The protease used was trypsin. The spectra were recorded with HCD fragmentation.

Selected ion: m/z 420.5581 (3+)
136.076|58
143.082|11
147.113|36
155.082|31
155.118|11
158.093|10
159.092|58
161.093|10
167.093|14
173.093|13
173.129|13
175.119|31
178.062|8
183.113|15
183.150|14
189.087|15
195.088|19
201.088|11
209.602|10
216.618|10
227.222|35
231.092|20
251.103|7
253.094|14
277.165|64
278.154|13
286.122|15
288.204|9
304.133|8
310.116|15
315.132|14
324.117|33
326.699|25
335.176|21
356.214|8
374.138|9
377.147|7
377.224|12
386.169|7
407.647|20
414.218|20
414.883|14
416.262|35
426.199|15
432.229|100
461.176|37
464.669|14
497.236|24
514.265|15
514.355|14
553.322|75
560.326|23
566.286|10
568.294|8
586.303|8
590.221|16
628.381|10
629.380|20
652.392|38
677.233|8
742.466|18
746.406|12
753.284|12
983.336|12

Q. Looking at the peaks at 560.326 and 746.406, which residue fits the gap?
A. Difference 186.080, in line with tryptophan (W) (residue mass 186.079).

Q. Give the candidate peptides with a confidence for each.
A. KAENAWKPGMK (near certain, 99%)

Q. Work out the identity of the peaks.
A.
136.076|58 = unknown
143.082|11 = unknown
147.113|36 = y1
155.082|31 = unknown
155.118|11 = unknown
158.093|10 = unknown
159.092|58 = imm W
161.093|10 = unknown
167.093|14 = unknown
173.093|13 = unknown
173.129|13 = unknown
175.119|31 = unknown
178.062|8 = unknown
183.113|15 = b2-NH3
183.150|14 = unknown
189.087|15 = unknown
195.088|19 = unknown
201.088|11 = unknown
209.602|10 = unknown
216.618|10 = y4 2+
227.222|35 = unknown
231.092|20 = unknown
251.103|7 = unknown
253.094|14 = unknown
277.165|64 = unknown
278.154|13 = y2
286.122|15 = internal-PGM
288.204|9 = unknown
304.133|8 = unknown
310.116|15 = unknown
315.132|14 = internal-AEN
324.117|33 = unknown
326.699|25 = unknown
335.176|21 = y3
356.214|8 = unknown
374.138|9 = unknown
377.147|7 = unknown
377.224|12 = unknown
386.169|7 = internal-AENA
407.647|20 = unknown
414.218|20 = y4-H2O
414.883|14 = parent-NH3 3+
416.262|35 = unknown
426.199|15 = b4-NH3
432.229|100 = y4
461.176|37 = unknown
464.669|14 = unknown
497.236|24 = b5-NH3
514.265|15 = b5
514.355|14 = unknown
553.322|75 = unknown
560.326|23 = y5
566.286|10 = y10 2+
568.294|8 = unknown
586.303|8 = unknown
590.221|16 = unknown
628.381|10 = unknown
629.380|20 = unknown
652.392|38 = unknown
677.233|8 = unknown
742.466|18 = unknown
746.406|12 = y6
753.284|12 = unknown
983.336|12 = unknown

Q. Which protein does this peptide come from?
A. Eukaryotic translation initiation factor 4 gamma 3 isoform X1 (eif4g3a, A0A8M3BDQ6), residues 852 to 862.